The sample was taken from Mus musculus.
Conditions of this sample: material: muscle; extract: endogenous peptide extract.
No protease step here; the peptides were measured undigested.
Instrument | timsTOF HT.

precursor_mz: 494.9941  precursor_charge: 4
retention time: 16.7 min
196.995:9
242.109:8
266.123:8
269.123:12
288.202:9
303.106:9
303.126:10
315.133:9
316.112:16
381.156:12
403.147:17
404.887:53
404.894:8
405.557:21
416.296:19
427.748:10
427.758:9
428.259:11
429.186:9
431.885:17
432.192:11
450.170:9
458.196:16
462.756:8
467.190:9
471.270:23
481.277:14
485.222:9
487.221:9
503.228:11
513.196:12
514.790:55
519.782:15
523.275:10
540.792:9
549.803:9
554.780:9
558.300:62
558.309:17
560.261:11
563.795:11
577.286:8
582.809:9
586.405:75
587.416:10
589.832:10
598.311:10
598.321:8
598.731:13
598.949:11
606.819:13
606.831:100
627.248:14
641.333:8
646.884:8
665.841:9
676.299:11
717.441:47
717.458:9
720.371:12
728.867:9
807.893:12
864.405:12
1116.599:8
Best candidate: FSQSAEDPSSSHMGIKIR (99%)
Elemental formula: C83H133N25O29S; Theoretical neutral mass: 1975.9422 Da; Mass error: +2.6 ppm; Bonds covered: 11 of 17; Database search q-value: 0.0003; Protein: Seminal vesicle secretory protein 5 (Svs5, P30933); Taxon: Mus musculus; Observed mass: 1975.947 Da; Order not fixed by the main ion series: F1-Q3, S4-A5, E6-D7, G14-I15, I17-R18
Ion assignments: 288.202: y2, 303.126: int(SQS), 316.112: int(AED), 403.147: int(SAED), 404.887: y11+++, 416.296: y3, 427.758: y7++, 432.192: b4-H2O, 462.756: y8-NH3++, 471.270: y8++, 503.228: b5-H2O, 514.790: y9++, 558.300: y10++, 586.405: y5, 598.321: y11-NH3++, 606.831: y11++, 717.441: y6, 728.867: y13++, 807.893: y15++